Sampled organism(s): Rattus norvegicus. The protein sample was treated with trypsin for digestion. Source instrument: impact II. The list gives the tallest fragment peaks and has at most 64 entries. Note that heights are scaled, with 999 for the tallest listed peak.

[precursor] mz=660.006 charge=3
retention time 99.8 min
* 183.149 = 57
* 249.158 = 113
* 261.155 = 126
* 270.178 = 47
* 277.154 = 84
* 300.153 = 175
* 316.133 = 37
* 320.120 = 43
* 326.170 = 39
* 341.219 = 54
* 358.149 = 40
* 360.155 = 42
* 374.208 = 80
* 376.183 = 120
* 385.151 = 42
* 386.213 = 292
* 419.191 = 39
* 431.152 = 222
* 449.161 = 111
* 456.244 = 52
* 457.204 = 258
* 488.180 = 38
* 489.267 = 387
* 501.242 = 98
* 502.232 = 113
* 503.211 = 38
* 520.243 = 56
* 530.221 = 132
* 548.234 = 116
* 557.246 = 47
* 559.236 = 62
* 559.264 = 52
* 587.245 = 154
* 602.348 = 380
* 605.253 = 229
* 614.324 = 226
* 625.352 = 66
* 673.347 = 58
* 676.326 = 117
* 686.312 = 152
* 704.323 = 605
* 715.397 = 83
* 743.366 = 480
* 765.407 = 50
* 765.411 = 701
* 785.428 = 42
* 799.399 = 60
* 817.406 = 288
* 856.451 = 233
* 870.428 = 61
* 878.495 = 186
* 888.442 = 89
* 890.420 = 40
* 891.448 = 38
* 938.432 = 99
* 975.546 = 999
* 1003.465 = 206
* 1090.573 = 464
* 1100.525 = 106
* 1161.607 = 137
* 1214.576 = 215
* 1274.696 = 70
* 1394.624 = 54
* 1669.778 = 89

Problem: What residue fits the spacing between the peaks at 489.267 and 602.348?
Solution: The gap amounts to 113.081; the matching residue is leucine or isoleucine (L/I) at residue mass 113.084.

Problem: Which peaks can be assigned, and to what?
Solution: 261.16 = y2 +NK, 376.18 = y3 +D, 489.27 = y4 +L, 602.35 = y5 +I, 765.41 = y6 +Y, 878.50 = y7 +L, 975.55 = y8 +P, 1090.57 = y9 +D, 1161.61 = y10 +A, 1274.70 = y11 +I, 449.16 = b4, 548.23 = b5 +V, 605.25 = b6 +G, 704.32 = b7 +V, 817.41 = b8 +I, 888.44 = b9 +A, 1003.47 = b10 +D, 1100.53 = b11 +P, 374.21 = y6-H2O^2+, 431.15 = b4-H2O, 530.22 = b5-H2O, 587.25 = b6-H2O, 686.31 = b7-H2O, 799.40 = b8-H2O, 870.43 = b9-H2O, 676.33 = a7, 249.16 = LY-CO internal, 270.18 = GVI internal, 277.15 = LY internal, 300.15 = IAD internal, 326.17 = DPL internal, 341.22 = GVIA internal, 419.19 = GFDV internal, 456.24 = ILDN internal, 715.40 = PLYILD internal

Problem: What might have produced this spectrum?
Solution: EGFDVGVIADPLYILDNK
Probability correct: 99%

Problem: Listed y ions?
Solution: y2, y3, y4, y5, y6, y7, y8, y9, y10 and y11.